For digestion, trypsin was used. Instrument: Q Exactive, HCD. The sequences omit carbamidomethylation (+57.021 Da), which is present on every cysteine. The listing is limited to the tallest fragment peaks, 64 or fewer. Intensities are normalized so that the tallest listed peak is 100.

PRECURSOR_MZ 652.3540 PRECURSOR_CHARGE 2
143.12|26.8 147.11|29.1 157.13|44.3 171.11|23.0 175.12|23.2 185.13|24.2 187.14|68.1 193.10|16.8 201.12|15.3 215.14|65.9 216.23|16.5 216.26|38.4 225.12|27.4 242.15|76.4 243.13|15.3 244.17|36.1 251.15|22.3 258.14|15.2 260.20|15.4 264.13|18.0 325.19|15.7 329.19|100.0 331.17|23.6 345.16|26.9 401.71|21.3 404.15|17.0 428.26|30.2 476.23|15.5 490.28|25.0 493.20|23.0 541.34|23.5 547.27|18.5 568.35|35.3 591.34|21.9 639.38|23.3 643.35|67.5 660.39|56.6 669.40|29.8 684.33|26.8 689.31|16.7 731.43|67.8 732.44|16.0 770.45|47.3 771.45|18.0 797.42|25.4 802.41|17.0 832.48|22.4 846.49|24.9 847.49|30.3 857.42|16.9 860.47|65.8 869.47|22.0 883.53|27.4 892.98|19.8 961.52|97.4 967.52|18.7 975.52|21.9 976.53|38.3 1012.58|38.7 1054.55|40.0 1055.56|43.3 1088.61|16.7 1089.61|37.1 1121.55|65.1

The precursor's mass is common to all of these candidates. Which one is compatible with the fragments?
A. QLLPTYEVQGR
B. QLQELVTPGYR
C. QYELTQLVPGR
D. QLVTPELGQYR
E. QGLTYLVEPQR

Best fit: C

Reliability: 99%
Identified fragments: y1 = 175.12, y3 = 329.19, y4 = 428.26, y5 = 541.34, y6 = 669.40, y7 = 770.45, y8 = 883.53, y9 = 1012.58, b8 = 975.52, b3-17 = 404.15, b9-18 = 1054.55, a2 = 264.13, precursor-18^2 = 643.35, b9-18+i = 1055.56
Likely co-fragmented peptide: AICTEAGLMALR/2 at m/z 653.34, with b2 = 185.13, b3 = 345.16, y4 = 490.28, y7 = 731.43, y8 = 860.47, y9 = 961.52, y10 = 1121.55